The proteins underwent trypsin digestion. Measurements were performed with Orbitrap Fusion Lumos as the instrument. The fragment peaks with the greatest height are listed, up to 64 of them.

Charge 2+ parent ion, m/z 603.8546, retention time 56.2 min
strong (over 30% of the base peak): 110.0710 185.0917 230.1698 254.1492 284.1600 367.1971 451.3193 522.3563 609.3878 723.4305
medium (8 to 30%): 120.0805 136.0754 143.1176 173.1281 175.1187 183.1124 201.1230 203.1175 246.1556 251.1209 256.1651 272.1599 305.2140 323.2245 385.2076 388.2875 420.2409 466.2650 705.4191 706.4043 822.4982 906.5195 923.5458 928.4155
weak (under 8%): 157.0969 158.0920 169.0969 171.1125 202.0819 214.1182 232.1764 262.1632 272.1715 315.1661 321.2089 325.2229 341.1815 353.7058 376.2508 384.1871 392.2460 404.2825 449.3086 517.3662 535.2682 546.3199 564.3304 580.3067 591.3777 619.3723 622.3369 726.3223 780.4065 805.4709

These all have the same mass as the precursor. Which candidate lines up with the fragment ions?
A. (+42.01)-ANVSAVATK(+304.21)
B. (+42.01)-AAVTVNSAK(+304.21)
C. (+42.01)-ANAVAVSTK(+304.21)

Candidate B: (+42.01)-AAVTVNSAK(+304.21). The counts of b and y ions that match are 1 for A, 9 for B and 1 for C.

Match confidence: 99%
Assigned peaks: 143.1176 (int(AV-CO)), 157.0969 (a2), 171.1125 (int(AV)), 173.1281 (int(VT-CO)), 183.1124 (int(VT-H2O)), 185.0917 (b2), 201.1230 (int(VT)), 202.0819 (int(NS)), 214.1182 (int(VN)), 254.1492 (int(AVT-H2O)), 256.1651 (a3), 272.1599 (int(AVT)), 284.1600 (b3), 305.2140 (cleaved tag), 315.1661 (int(TVN)), 353.7058 (y4-NH3²⁺), 367.1971 (b4-H2O), 385.2076 (b4), 451.3193 (y1), 466.2650 (b5-H2O), 522.3563 (y2), 580.3067 (b6-H2O), 591.3777 (y3-H2O), 609.3878 (y3), 705.4191 (y4-H2O), 706.4043 (y4-NH3), 723.4305 (y4), 805.4709 (y5-NH3), 822.4982 (y5), 906.5195 (y6-NH3), 923.5458 (y6)